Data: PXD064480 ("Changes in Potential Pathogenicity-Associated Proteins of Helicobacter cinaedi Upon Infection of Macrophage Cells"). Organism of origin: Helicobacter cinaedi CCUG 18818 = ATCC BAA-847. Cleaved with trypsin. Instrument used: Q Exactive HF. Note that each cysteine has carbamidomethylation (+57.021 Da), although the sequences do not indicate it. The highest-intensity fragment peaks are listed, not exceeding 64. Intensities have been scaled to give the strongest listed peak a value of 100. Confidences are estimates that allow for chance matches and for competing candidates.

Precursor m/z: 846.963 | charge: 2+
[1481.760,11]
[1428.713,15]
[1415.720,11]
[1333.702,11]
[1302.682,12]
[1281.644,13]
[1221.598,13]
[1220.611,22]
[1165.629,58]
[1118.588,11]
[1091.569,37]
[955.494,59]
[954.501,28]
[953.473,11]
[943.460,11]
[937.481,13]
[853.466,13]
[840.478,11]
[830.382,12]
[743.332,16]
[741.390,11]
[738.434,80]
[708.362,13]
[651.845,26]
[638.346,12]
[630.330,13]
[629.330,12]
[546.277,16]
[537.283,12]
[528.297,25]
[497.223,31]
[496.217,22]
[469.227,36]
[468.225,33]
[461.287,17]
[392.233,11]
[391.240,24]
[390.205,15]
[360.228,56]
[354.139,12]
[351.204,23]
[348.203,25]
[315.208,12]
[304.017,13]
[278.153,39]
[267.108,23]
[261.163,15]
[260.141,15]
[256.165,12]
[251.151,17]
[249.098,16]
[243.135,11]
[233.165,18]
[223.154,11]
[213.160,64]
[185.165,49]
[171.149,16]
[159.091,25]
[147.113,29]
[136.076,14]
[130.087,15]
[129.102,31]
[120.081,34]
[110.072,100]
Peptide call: LVFLEHTDPLHIMK - 0.99
Modified residues: none
Chemical formula: C79H125N19O20S
Intensity explained: 67%
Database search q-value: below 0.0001
Protein: Glucose-6-phosphate isomerase (pgi, A0AAI8MNU8)
Protein positions: 105-118
Taxon: Helicobacter cinaedi
Precursor neutral mass: 1691.911 Da
Explained peaks:
110.072	immonium H
120.081	immonium F
129.102	y1-H2O+
130.087	y1-NH3+
147.113	y1+
185.165	a2+
213.160	b2+
223.154	internal LH-CO
243.135	internal LE
249.098	internal EH-H2O
251.151	internal LH
260.141	y2-H2O+
267.108	internal EH
278.153	y2+
348.203	internal PLH
354.139	internal HTD
360.228	b3+
390.205	internal FLE
391.240	y3+
461.287	internal PLHI
528.297	y4+
537.283	y9-H2O++
651.845	b11++
738.434	y6+
853.466	y7+
937.481	b8-H2O+
954.501	y8+
955.494	b8+
1091.569	y9+
1165.629	b10+
1220.611	y10+
1302.682	b11+
1333.702	y11+